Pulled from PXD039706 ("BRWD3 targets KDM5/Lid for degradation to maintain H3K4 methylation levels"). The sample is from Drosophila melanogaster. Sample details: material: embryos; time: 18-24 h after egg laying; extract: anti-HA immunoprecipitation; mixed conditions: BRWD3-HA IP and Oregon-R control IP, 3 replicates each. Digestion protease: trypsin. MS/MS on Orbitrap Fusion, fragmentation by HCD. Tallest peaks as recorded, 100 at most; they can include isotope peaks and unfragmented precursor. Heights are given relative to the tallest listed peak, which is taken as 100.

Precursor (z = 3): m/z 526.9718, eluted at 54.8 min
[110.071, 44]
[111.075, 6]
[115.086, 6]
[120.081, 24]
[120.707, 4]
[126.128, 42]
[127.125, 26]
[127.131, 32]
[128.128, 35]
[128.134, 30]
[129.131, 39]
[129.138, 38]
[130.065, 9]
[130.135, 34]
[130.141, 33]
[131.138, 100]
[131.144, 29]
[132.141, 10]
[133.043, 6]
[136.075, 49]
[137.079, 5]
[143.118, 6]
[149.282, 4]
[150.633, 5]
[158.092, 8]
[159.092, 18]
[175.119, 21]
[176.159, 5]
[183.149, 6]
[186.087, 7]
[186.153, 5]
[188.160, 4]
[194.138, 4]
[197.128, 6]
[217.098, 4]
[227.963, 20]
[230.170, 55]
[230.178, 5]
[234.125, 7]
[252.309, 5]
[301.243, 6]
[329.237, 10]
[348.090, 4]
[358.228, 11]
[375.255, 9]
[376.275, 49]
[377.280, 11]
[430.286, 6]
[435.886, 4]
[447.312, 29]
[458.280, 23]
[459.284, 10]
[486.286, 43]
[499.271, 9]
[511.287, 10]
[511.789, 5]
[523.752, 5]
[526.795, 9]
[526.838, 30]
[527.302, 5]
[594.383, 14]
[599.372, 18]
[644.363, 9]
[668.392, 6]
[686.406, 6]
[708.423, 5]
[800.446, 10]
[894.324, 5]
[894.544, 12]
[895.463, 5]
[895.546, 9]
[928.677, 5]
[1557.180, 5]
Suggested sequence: [TMT6plex]-GAQLSNANFAK[TMT6plex] - 99%
Mods: a TMT 6/10/11-plex tag on the N-terminus and a TMT 6/10/11-plex tag on K11
Mass error: +0.3 ppm
Matched intensity: 62%
Bond coverage: 9 of 10
Source protein: Muscle-specific protein 300 kDa (Msp300, M9MRD1)
Residues: 3212-3222
Residues whose order the peaks leave open: G1-A2
Peak assignments: 376.275: y1 | 447.312: y2 | 594.383: y3 | 708.423: y4 | 358.228: b2 | 486.286: b3 | 599.372: b4 | 686.406: b5 | 800.446: b6 | 430.286: y2-NH3 | 668.392: b5-H2O | 120.081: Imm-F | 230.170: whole tag | 126.128: reporter ion | 127.125: reporter ion | 127.131: reporter ion | 128.128: reporter ion | 128.134: reporter ion | 129.131: reporter ion | 129.138: reporter ion | 130.135: reporter ion | 130.141: reporter ion | 131.138: reporter ion | 131.144: reporter ion | 132.141: reporter ion iso1 | 377.280: y1 iso1